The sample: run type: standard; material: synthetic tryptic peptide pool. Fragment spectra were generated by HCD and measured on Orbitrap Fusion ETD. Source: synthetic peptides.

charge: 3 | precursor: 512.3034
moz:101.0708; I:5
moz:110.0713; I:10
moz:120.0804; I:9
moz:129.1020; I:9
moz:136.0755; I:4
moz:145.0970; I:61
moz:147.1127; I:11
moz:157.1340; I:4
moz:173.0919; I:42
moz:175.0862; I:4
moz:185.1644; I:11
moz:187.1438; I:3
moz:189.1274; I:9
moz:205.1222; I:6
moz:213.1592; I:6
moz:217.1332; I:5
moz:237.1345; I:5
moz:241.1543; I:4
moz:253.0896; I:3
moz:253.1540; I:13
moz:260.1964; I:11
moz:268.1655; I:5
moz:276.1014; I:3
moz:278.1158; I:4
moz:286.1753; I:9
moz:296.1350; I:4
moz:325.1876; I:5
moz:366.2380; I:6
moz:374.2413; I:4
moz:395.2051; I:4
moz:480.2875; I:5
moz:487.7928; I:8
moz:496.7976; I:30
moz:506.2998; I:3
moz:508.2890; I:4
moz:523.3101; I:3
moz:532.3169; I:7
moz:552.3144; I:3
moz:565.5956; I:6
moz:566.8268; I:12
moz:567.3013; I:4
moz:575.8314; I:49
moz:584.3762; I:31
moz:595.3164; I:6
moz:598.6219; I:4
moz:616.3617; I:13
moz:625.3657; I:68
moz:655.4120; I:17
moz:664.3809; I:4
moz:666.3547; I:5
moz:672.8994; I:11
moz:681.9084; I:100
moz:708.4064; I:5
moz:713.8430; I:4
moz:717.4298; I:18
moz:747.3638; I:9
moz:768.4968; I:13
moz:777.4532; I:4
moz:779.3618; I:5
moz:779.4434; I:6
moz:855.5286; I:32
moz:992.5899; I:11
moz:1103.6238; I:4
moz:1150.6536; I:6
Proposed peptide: TALVSAHSLAPLNLK (confident)
PTMs: none | Elemental formula: C69H119N19O20 | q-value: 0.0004
Peak identities: 147.1127 = y1 | 260.1964 = y2 | 374.2413 = y3 | 584.3762 = y5 | 655.4120 = y6 | 768.4968 = y7 | 855.5286 = y8 | 992.5899 = y9 | 496.7976 = y9(2+) | 532.3169 = y10(2+) | 1150.6536 = y11 | 575.8314 = y11(2+) | 625.3657 = y12(2+) | 681.9084 = y13(2+) | 717.4298 = y14(2+) | 173.0919 = b2 | 286.1753 = b3 | 129.1020 = y1-18 | 487.7928 = y9-18(2+) | 523.3101 = y10-18(2+) | 566.8268 = y11-18(2+) | 616.3617 = y12-18(2+) | 672.8994 = y13-18(2+) | 268.1655 = b3-18 | 145.0970 = a2 | 506.2998 = precursor-18(3+) | 185.1644 = LV-28 internal | 213.1592 = LV internal | 296.1350 = SAH internal | 325.1876 = PLN internal | 395.2051 = VSAH internal | 110.0713 = imm(H)